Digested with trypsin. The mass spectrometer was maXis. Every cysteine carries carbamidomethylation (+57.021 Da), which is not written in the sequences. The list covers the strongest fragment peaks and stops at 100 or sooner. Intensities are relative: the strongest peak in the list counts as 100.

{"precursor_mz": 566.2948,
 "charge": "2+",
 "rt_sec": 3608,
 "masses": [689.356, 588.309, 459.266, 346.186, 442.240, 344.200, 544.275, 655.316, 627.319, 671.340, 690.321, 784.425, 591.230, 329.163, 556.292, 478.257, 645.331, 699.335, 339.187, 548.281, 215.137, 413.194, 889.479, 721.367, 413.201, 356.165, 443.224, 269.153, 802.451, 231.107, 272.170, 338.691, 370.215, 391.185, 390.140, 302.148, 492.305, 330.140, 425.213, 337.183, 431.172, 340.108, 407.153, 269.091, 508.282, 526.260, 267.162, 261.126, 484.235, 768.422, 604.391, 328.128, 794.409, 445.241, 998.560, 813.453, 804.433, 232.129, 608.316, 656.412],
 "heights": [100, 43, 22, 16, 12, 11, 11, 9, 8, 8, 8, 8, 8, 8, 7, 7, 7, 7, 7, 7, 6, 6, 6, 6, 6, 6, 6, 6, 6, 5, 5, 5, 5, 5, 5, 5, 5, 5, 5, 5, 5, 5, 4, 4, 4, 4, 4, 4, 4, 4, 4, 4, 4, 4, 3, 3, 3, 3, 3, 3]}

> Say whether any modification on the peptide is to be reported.
Yes, this peptide carries cyclisation to pyroglutamate on the N-terminus.

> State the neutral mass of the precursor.
The value is 1130.575 Da, the product of (m/z − 1.00728) and 2.

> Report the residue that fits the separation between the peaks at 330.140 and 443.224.
Measured gap 113.084 versus residue mass 113.084: a match to leucine or isoleucine (L/I).

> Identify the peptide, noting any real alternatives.
[Gln->pyro-Glu]-QAFLTELGNR (prob. 0.99)

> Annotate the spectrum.
- internal LT, 215.137
- a3, 302.148
- y3-NH3, 329.163
- b3, 330.140
- y3, 346.186
- b4-H2O, 425.213
- y4-NH3, 442.240
- b4, 443.224
- y4, 459.266
- b5-H2O, 526.260
- b5, 544.275
- y5, 588.309
- b6-H2O, 655.316
- y6-H2O, 671.340
- y6, 689.356
- y7-H2O, 784.425
- y7, 802.451